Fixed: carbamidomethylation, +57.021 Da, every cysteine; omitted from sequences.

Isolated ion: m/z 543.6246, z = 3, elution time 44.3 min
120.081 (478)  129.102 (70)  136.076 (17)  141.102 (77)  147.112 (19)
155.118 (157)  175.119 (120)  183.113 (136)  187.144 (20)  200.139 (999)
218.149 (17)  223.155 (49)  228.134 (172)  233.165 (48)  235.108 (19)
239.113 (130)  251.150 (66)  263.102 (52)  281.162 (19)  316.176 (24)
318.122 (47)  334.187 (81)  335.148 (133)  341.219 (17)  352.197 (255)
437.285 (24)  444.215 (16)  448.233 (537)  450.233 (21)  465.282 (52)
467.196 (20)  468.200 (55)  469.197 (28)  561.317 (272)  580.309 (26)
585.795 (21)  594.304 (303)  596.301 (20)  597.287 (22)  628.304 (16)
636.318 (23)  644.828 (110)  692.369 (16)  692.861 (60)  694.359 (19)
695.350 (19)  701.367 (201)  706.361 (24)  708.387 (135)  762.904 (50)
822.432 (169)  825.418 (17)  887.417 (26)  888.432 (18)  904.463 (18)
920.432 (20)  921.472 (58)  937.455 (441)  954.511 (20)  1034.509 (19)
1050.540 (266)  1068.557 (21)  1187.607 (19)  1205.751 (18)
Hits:
* NILTHLN[Deamidated]NFLLCR | very likely
Mods: deamidation on N7 | Error: +0.9 ppm | Backbone bonds with an ion: 11 of 12 | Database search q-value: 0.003 | Residues whose order the peaks leave open: N1-I2
Fragment assignments:
* 200.14 = a2
* 448.23 = y3
* 120.08 = F immonium
* 937.46 = y7
* 594.30 = y9++
* 561.32 = y4
* 1050.54 = y8
* 352.20 = internal LTH
* 701.37 = y11++
* 228.13 = b2
* 822.43 = y6
* 708.39 = y5
* 335.15 = y2
* 239.11 = internal TH
* 175.12 = y1
* 644.83 = y10++
* 334.19 = internal LTH-H2O
* 251.15 = internal HL
* 692.86 = y11-NH3++
* 921.47 = b8
* 465.28 = internal ILTH
* 223.16 = internal HL-CO
* 318.12 = y2-NH3
* 636.32 = y10-NH3++
* 1068.56 = b9
* 585.80 = y9-NH3++
* 920.43 = y7-NH3
* 281.16 = y4++
* 1187.61 = y9
* 341.22 = b3
* 692.37 = y11-H2O++

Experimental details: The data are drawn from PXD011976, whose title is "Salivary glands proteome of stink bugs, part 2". Source species: Nezara viridula. The proteins were cleaved with trypsin. Instrument = Q Exactive Plus.